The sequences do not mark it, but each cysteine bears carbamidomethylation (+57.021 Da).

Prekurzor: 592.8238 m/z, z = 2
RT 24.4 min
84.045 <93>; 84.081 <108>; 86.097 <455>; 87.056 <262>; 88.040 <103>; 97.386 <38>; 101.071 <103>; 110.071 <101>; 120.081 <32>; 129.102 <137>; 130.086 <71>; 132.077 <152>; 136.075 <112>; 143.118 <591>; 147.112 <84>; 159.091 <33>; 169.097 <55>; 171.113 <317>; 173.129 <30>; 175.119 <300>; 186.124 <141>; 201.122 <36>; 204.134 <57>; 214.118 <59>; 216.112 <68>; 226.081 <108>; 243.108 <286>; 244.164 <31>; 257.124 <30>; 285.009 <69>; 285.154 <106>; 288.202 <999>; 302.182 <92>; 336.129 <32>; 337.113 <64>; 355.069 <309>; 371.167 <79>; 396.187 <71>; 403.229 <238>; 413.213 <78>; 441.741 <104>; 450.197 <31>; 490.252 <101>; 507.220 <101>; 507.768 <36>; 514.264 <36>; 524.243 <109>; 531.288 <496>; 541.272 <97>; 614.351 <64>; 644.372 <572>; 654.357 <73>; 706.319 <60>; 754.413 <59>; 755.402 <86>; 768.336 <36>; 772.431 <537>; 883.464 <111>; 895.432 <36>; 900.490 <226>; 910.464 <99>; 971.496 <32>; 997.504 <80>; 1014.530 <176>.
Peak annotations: y1 +R 175.119 | y2 +I 288.202 | y3 +D 403.229 | y4 +Q 531.288 | y5 +I 644.372 | y6 +Q 772.431 | y7 +Q 900.490 | y8 +N 1014.530 | y8²⁺ 507.768 | b2 +GL 171.113 | b3 +N 285.154 | b4 +Q 413.213 | b5 +Q 541.272 | b6 +I 654.357 | y4-NH3 514.264 | y6-H2O 754.413 | y6-NH3 755.402 | y7-NH3 883.464 | y7-H2O²⁺ 441.741 | y8-NH3 997.504 | b4-NH3 396.187 | b5-NH3 524.243 | a2 143.118 | int. NQ 243.108 | int. QQ 257.124 | int. NQQ 371.167 | imm(Q-NH3) 84.045 | imm(L/I) 86.097 | imm(N) 87.056 | imm(D) 88.040 | imm(Q) 101.071
Suggested sequence: GLNQQIQDIR, probability 0.99
PTMs: none
Chemical formula: C49H85N17O17
Precursor error: +1.8 ppm
Explained intensity: 73%
Bonds covered: 8 of 9
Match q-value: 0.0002
Residues the ladder does not order: G1-L2

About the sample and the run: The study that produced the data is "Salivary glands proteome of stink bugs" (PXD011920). Conditions of this sample: material: salivary glands (mature females); extract: soluble protein, trypsin digest. Peptides were generated by digestion with trypsin. The mass spectrometer used for acquisition was Q Exactive Plus.